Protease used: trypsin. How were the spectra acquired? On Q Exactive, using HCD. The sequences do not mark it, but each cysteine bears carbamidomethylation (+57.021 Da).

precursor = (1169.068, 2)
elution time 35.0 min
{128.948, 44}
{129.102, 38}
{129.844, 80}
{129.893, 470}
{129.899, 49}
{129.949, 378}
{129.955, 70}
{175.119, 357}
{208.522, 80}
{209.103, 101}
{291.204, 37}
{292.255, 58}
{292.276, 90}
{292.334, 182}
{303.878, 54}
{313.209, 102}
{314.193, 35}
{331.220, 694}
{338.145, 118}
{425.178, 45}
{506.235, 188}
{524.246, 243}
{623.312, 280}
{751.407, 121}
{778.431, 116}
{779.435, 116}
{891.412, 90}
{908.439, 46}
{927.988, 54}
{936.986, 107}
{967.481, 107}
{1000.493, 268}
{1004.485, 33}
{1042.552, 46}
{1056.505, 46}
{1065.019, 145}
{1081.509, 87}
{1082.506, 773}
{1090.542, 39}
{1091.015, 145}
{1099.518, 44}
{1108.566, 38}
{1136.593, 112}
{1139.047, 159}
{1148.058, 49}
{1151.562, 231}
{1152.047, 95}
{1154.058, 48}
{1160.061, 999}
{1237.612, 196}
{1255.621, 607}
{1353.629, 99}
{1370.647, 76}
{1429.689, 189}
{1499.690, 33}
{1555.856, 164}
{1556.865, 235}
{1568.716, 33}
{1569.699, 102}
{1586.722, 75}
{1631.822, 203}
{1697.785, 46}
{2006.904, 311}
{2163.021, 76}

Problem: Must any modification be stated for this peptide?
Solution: None to report.

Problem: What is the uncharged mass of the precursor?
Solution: 2336.121 Da; that is (m/z − 1.00728) times 2.

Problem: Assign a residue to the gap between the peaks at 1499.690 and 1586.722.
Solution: The match is serine (S): gap 87.032, residue mass 87.032.

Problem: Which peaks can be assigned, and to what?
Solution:
| m/z | ion |
|---|---|
| 1160.06 | parent-H2O++ |
| 1082.51 | b10 |
| 331.22 | y2 |
| 1255.62 | y10 |
| 175.12 | y1 |
| 2006.90 | b18 |
| 623.31 | b6 |
| 1000.49 | y17++ |
| 524.25 | b5 |
| 1237.61 | y10-H2O |
| 1429.69 | b13 |
| 506.24 | b5-H2O |
| 1065.02 | y18++ |
| 751.41 | b7 |
| 338.15 | b3 |
| 967.48 | b9 |
| 1569.70 | y13-NH3 |
| 313.21 | y2-H2O |
| 209.10 | b2 |
| 1353.63 | y11-NH3 |
| 891.41 | y7-NH3 |
| 2163.02 | b19 |
| 1370.65 | y11 |
| 1586.72 | y13 |
| 1697.79 | y14-NH3 |
| 908.44 | y7 |
| 1056.51 | y18-NH3++ |
| 425.18 | b4 |
| 1090.54 | y9-H2O |
| 314.19 | y2-NH3 |
| 1568.72 | y13-H2O |
| 1499.69 | y12 |

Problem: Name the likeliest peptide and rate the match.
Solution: AHESVVKSEDFSLPAYMDRR
Confidence: 99%

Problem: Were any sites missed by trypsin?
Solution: The chain stayed uncut after K7 and R19, which makes 2.

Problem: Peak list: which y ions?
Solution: y1, y2, y7, y10, y11, y12, y13, y17 and y18.

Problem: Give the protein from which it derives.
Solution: Cytochrome c oxidase subunit 4 isoform 1, mitochondrial (COX4I1, P13073), residues 23 to 42.